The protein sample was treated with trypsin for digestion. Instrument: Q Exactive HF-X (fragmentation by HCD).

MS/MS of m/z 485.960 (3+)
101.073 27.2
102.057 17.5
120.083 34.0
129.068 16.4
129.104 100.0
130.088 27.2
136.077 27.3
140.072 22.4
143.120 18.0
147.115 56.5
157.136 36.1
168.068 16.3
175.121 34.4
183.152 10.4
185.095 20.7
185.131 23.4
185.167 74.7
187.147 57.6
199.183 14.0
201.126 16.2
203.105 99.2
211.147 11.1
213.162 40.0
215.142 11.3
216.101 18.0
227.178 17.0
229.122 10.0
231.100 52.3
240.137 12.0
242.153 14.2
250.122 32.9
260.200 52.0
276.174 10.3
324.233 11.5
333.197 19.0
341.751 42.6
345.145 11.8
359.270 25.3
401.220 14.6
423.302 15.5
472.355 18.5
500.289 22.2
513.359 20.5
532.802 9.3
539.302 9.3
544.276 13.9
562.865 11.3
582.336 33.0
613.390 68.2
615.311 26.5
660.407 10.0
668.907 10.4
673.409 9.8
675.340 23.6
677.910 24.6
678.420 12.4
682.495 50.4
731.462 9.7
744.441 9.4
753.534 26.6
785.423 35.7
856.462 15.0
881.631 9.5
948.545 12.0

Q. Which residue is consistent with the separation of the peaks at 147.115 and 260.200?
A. The difference is 113.085, which corresponds to leucine or isoleucine (L/I), residue mass 113.084.

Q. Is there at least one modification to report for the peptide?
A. The answer is no.

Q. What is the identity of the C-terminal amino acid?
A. Lysine, symbol K.

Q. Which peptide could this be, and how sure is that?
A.
1. TETNEKAPLIVLK	firm

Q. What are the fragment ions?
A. imm E at 102.057; y_1-H2O at 129.104; y_1-NH3 at 130.088; y_1 at 147.115; a_2 at 203.105; b_2 at 231.100; y_2 at 260.200; int(PLI) at 324.233; y_6++ at 341.751; int(ETN) at 345.145; y_3 at 359.270; int(PLIV) at 423.302; y_4 at 472.355; y_10++ at 562.865; y_11++ at 613.390; y_12-H2O++ at 668.907; y_12++ at 677.910; y_6 at 682.495; y_7 at 753.534; y_8 at 881.631
Probably mixed in: LAGIDVPER, 2+, precursor 485.28. Ions: y_1 at 175.121; b_2 at 185.131; b_3 at 242.153; y_3 at 401.220; y_4 at 500.289; y_7 at 785.423; y_8 at 856.462